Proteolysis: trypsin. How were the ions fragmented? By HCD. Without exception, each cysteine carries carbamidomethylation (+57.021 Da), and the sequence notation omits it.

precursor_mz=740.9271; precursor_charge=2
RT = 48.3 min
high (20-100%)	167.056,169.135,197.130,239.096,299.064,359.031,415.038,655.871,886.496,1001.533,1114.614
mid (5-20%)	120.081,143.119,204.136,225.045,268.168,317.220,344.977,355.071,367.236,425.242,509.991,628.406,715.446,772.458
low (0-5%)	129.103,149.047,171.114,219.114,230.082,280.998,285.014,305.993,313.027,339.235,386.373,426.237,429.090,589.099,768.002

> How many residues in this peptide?
Number of residues: 15.

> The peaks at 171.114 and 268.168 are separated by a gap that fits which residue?
With a residue mass of 97.053, proline (P) matches the gap of 97.054.

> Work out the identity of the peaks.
[(204.136, "y2 +GK"), (317.220, "y3 +L"), (628.406, "y6 +PTI"), (715.446, "y7 +S"), (772.458, "y8 +G"), (886.496, "y9 +N"), (1001.533, "y10 +N(+0.98)"), (1114.614, "y11 +I"), (655.871, "y13²⁺ +PV"), (171.114, "b2 +VA"), (268.168, "b3 +P"), (367.236, "b4 +V"), (129.103, "y1-H2O"), (143.119, "a2"), (425.242, "int PVIN(+0.98)")]

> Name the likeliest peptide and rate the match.
VAPVIN(+0.98)NGSPTILGK (probable); alternatively VAPVINN(+0.98)GSPTILGK (outside chance)
These differ only in where the modification sits.

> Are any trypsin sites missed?
It has none.

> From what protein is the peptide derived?
Metastasis-associated protein MTA1 (MTA1, Q13330), residues 568 to 582.

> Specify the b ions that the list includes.
b2, b3 and b4.